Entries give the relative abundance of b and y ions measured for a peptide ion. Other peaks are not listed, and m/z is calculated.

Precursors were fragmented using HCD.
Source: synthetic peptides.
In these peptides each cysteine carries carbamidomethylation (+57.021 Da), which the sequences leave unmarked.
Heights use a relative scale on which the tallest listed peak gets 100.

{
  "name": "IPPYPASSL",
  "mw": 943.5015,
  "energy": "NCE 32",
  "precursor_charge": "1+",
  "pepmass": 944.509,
  "data": {"211.144": [13, "b(2)"], "306.166": [4, "y(3)"], "308.197": [8, "b(3)"], "471.260": [9, "b(4)"], "474.256": [44, "y(5)"], "568.313": [1, "b(5)"], "637.319": [5, "y(6)"], "639.350": [2, "b(6)"], "726.382": [2, "b(7)"], "734.372": [10, "y(7)"], "813.414": [4, "b(8)"], "831.425": [100, "y(8)"]}
}

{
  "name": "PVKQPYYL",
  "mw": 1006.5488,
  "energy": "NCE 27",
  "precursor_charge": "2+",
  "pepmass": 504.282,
  "data": {"132.102": [28, "y(1)"], "197.128": [34, "b(2)"], "275.671": [3, "b(5)^2"], "295.165": [83, "y(2)"], "325.223": [7, "b(3)"], "357.203": [39, "b(6)^2"], "438.734": [91, "b(7)^2"], "453.282": [30, "b(4)"], "458.229": [3, "y(3)"], "550.335": [5, "b(5)"], "555.281": [43, "y(4)"], "683.340": [8, "y(5)"], "713.398": [63, "b(6)"], "811.435": [100, "y(6)"], "876.461": [27, "b(7)"], "910.503": [41, "y(7)"]}
}

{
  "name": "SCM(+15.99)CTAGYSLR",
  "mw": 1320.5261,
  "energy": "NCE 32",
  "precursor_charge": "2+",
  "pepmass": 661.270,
  "data": {"175.119": [23, "y(1)"], "248.070": [48, "b(2)"], "288.203": [7, "y(2)"], "375.235": [27, "y(3)"], "395.105": [8, "b(3)"], "537.739": [9, "y(9)^2"], "538.298": [14, "y(4)"], "555.136": [3, "b(4)"], "595.320": [67, "y(5)"], "617.754": [8, "y(10)^2"], "666.357": [72, "y(6)"], "767.405": [60, "y(7)"], "927.435": [100, "y(8)"], "1074.471": [31, "y(9)"]}
}

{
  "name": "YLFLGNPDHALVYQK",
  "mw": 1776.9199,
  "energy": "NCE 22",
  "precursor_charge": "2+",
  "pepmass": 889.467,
  "data": {"147.113": [25, "y(1)"], "275.171": [24, "y(2)"], "277.155": [36, "b(2)"], "424.223": [53, "b(3)"], "438.235": [59, "y(3)"], "537.303": [32, "y(4)"], "594.329": [7, "b(5)"], "621.319": [13, "b(11)^2"], "650.387": [6, "y(5)"], "670.854": [4, "b(12)^2"], "677.859": [40, "y(12)^2"], "708.372": [17, "b(6)"], "721.424": [5, "y(6)"], "751.394": [100, "y(13)^2"], "752.385": [20, "b(13)^2"], "816.414": [7, "b(14)^2"], "858.483": [14, "y(7)"], "920.451": [5, "b(8)"], "1057.510": [6, "b(9)"], "1070.563": [88, "y(9)"], "1184.606": [16, "y(10)"], "1241.631": [74, "b(11)"], "1340.700": [49, "b(12)"], "1354.711": [13, "y(12)"], "1501.780": [13, "y(13)"], "1503.763": [20, "b(13)"], "1631.822": [14, "b(14)"]}
}

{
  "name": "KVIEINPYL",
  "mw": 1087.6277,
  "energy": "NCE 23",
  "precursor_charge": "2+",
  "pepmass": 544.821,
  "data": {"132.102": [11, "y(1)"], "295.165": [6, "y(2)"], "341.255": [6, "b(3)"], "349.216": [13, "b(6)^2"], "392.218": [27, "y(3)"], "397.742": [33, "b(7)^2"], "470.297": [4, "b(4)"], "479.274": [5, "b(8)^2"], "506.261": [18, "y(4)"], "583.381": [23, "b(5)"], "697.424": [100, "b(6)"], "748.388": [2, "y(6)"], "794.477": [12, "b(7)"], "861.472": [1, "y(7)"], "957.540": [23, "b(8)"]}
}

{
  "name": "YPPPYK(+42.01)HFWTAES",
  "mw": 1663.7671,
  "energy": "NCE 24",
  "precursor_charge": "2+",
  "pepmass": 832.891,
  "data": {"235.092": [6, "y(2)"], "261.123": [47, "b(2)"], "306.130": [3, "y(3)"], "358.176": [6, "b(3)"], "407.177": [8, "y(4)"], "455.229": [3, "b(4)"], "536.766": [5, "b(8)^2"], "593.257": [5, "y(5)"], "629.806": [13, "b(9)^2"], "654.306": [1, "y(10)^2"], "680.330": [27, "b(10)^2"], "702.833": [68, "y(11)^2"], "715.848": [26, "b(11)^2"], "740.325": [3, "y(6)"], "751.359": [63, "y(12)^2"], "780.370": [86, "b(12)^2"], "788.398": [3, "b(6)"], "877.384": [4, "y(7)"], "925.457": [8, "b(7)"], "1047.489": [2, "y(8)"], "1072.525": [12, "b(8)"], "1258.604": [15, "b(9)"], "1307.605": [12, "y(10)"], "1359.652": [5, "b(10)"], "1404.658": [100, "y(11)"], "1430.689": [5, "b(11)"]}
}

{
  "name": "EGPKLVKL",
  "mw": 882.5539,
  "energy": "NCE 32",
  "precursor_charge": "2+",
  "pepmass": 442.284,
  "data": {"132.102": [93, "y(1)"], "187.071": [10, "b(2)"], "260.197": [89, "y(2)"], "349.252": [38, "y(6)^2"], "359.265": [21, "y(3)"], "376.737": [69, "b(7)^2"], "377.763": [46, "y(7)^2"], "412.219": [18, "b(4)"], "525.303": [59, "b(5)"], "600.444": [11, "y(5)"], "624.372": [100, "b(6)"], "697.497": [11, "y(6)"], "752.466": [39, "b(7)"]}
}

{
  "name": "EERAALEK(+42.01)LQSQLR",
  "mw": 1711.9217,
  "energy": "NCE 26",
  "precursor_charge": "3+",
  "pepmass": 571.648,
  "data": {"175.119": [8, "y(1)"], "288.203": [8, "y(2)"], "316.180": [7, "y(5)^2"], "372.722": [8, "y(6)^2"], "416.262": [11, "y(3)"], "457.775": [11, "y(7)^2"], "485.254": [57, "b(8)^2"], "503.294": [73, "y(4)"], "522.296": [2, "y(8)^2"], "541.796": [12, "b(9)^2"], "557.268": [9, "b(5)"], "605.825": [3, "b(10)^2"], "631.352": [100, "y(5)"], "649.341": [6, "b(11)^2"], "670.352": [21, "b(6)"], "713.370": [1, "b(12)^2"], "727.926": [1, "y(12)^2"], "744.436": [54, "y(6)"], "769.912": [1, "b(13)^2"], "799.394": [29, "b(7)"], "914.542": [11, "y(7)"], "969.500": [51, "b(8)"], "1043.584": [3, "y(8)"], "1082.584": [17, "b(9)"]}
}